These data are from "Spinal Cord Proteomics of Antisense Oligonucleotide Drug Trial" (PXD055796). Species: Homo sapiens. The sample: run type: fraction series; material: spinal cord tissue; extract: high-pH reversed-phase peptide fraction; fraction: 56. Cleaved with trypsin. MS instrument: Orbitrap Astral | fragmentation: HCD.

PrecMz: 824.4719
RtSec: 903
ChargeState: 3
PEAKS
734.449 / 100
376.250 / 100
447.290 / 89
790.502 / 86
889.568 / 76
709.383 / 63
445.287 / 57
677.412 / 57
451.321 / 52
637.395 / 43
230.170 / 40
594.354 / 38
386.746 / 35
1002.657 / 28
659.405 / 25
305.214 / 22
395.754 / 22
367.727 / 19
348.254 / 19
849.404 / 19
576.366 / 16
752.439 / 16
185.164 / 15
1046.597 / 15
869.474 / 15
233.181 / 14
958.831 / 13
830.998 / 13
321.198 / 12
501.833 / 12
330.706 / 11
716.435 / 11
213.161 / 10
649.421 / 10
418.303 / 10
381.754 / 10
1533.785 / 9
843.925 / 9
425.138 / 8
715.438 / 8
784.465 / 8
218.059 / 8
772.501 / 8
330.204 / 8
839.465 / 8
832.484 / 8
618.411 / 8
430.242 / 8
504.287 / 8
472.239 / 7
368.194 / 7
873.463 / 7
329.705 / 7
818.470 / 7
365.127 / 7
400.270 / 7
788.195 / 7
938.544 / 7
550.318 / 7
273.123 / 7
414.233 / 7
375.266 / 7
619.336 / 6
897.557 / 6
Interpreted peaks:
451.321  y1
637.395  y2
734.449  y3
367.727  y3²⁺
938.544  y5
576.366  b3
677.412  b4
790.502  b5
889.568  b6
1002.657  b7
1046.597  y16-H2O²⁺
659.405  b4-H2O
772.501  b5-H2O
649.421  a4
818.470  parent-H2O³⁺
365.127  int C[Carbamidomethyl]GF
414.233  int LVNS
305.214  whole tag
Assignment: [TMTpro]-GLTTLVLVNSAC[Carbamidomethyl]GFPWK[TMTpro]
Assignment confidence: confident
PTMs: a TMTpro tag on the N-terminus, carbamidomethylation on C12 and a TMTpro tag on K17
Calculated mass: 2470.3903 Da
Error: +1.4 ppm
Matched intensity: 42%
Cleavages seen: 9 of 16
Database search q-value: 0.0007
Source protein: Constitutive coactivator of peroxisome proliferator-activated receptor gamma (FAM120B, Q96EK7)
Protein positions: 779-795